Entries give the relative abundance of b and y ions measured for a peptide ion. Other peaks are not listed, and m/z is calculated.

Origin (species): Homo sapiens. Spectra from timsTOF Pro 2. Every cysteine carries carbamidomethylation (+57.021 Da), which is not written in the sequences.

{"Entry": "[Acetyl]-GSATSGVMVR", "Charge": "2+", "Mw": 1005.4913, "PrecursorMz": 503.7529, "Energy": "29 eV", "data": {"446.188": [74, "b5"], "504.296": [67, "y4"], "648.350": [19, "y6"], "749.397": [100, "y7"], "907.467": [19, "y9"]}}

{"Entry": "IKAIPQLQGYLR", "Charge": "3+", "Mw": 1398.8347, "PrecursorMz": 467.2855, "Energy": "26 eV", "data": {"242.186": [29, "b2"], "313.223": [77, "b3"], "426.307": [12, "b4"], "451.266": [57, "y3"], "487.775": [88, "y8²⁺"], "508.288": [100, "y4"], "523.360": [56, "b5"], "636.346": [73, "y5"], "651.419": [33, "b6"], "749.430": [59, "y6"], "764.503": [15, "b7"], "877.489": [26, "y7"]}}

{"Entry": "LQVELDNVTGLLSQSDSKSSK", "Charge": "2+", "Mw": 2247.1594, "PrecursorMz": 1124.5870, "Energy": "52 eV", "data": {"242.150": [82, "b2"], "321.177": [42, "y3"], "341.218": [60, "b3"], "449.272": [42, "y4"], "470.261": [88, "b4"], "536.304": [84, "y5"], "583.345": [42, "b5"], "738.363": [81, "y7"], "812.415": [100, "b7"], "911.483": [82, "b8"], "953.453": [19, "y9"], "1066.537": [51, "y10"], "1069.552": [84, "b10"], "1179.622": [39, "y11"], "1236.643": [74, "y12"], "1337.691": [44, "y13"], "1436.759": [18, "y14"], "1550.802": [37, "y15"]}}

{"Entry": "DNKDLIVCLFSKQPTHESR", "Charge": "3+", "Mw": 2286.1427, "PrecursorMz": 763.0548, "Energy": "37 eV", "data": {"358.172": [60, "b3"], "363.680": [100, "y6²⁺"], "473.199": [45, "b4"], "535.273": [67, "y9²⁺"], "608.807": [89, "y10²⁺"], "609.813": [26, "b10²⁺"], "629.300": [72, "y5"], "699.367": [55, "b6"], "726.353": [46, "y6"], "745.364": [11, "y12²⁺"], "794.899": [53, "y13²⁺"], "798.436": [26, "b7"], "851.441": [70, "y14²⁺"], "854.411": [11, "y7"], "880.456": [11, "b15²⁺"], "907.983": [52, "y15²⁺"], "965.496": [62, "y16²⁺"], "1029.544": [42, "y17²⁺"], "1069.538": [12, "y9"], "1216.607": [12, "y10"], "1218.619": [27, "b10"], "1433.746": [22, "b12"], "1489.722": [29, "y12"]}}

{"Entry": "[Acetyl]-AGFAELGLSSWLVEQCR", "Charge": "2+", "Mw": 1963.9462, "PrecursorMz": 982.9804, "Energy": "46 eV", "data": {"318.145": [38, "b3"], "335.150": [17, "y2"], "389.182": [42, "b4"], "463.208": [39, "y3"], "518.225": [100, "b5"], "592.251": [52, "y4"], "631.309": [41, "b6"], "688.330": [44, "b7"], "691.319": [7, "y5"], "801.414": [25, "b8"], "804.403": [9, "y6"], "888.446": [15, "b9"], "990.483": [7, "y7"], "1077.515": [45, "y8"], "1164.547": [66, "y9"], "1277.631": [42, "y10"], "1334.652": [30, "y11"], "1447.736": [21, "y12"], "1576.779": [24, "y13"]}}